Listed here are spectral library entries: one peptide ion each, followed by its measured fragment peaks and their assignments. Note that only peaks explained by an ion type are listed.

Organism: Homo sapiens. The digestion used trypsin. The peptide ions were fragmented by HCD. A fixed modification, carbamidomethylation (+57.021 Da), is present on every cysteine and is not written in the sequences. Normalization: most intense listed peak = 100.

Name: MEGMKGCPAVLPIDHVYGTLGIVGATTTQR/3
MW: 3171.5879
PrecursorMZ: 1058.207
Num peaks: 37
110.072 74 imm H
133.043 11 imm C(cam)
169.097 22 int. PA
175.119 31 y1
183.149 24 int. LP-CO
209.141 11 int. HV-CO
211.144 21 int. LP
225.098 19 int. DH-CO
237.135 15 int. HV
253.093 16 int. DH
261.090 23 b2
268.165 35 int. PAV
318.112 91 b3
326.171 31 int. PID
352.162 13 int. DHV
381.252 11 int. PAVL
463.230 31 int. PIDH
562.299 27 int. PIDHV
606.325 12 y5
634.261 13 b6
734.378 58 y7
794.296 33 b7
818.885 21 b15++
833.448 53 y8
868.417 11 b16++
946.530 20 y9
1000.035 22 y19++
1003.553 76 y10
1061.449 20 b10
1116.640 29 y11
1174.538 34 b11
1190.162 12 y23++
1217.691 18 y12
1274.707 58 y13
1437.771 100 y14
1499.701 13 b14
1536.842 22 y15
Estimated confidence: firm, 99%

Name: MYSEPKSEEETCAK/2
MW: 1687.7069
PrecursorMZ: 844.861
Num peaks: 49
104.052 12 imm M
129.100 43 y1-H2O
130.084 12 y1-NH3
133.043 8 imm C(cam)
136.075 7 imm Y
147.113 17 y1
189.086 4 int. SE-CO
199.071 4 int. SE-H2O
200.139 4 y2-H2O
217.082 12 int. SE
218.150 20 y2
226.155 33 int. PK
251.102 4 int. YS
267.116 85 a2
295.111 44 b2
314.132 3 int. SEP
364.132 24 b3-H2O
378.180 15 y3
382.142 25 b3
479.228 20 y4
483.188 6 a4
493.174 16 b4-H2O
511.185 8 b4
541.243 6 y9++
571.272 3 int. PKSEE
580.765 4 y10-H2O++
589.770 61 y10++
608.270 11 y5
645.287 18 y11-H2O++
688.804 4 y12-H2O++
689.301 4 y12-NH3++
697.807 26 y12++
700.315 10 int. PKSEEE
737.311 13 y6
779.342 14 y13++
835.853 9 p-H2O++
866.355 12 y7
935.387 5 b8-NH3
952.403 3 b8
953.388 43 y8
1081.474 12 y9
1160.533 6 y10-H2O
1161.511 4 y10-NH3
1178.533 100 y10
1210.496 6 b10
1289.559 3 y11-H2O
1293.526 4 b11-H2O
1307.582 4 y11
1394.606 20 y12
Estimated confidence: firm, 99%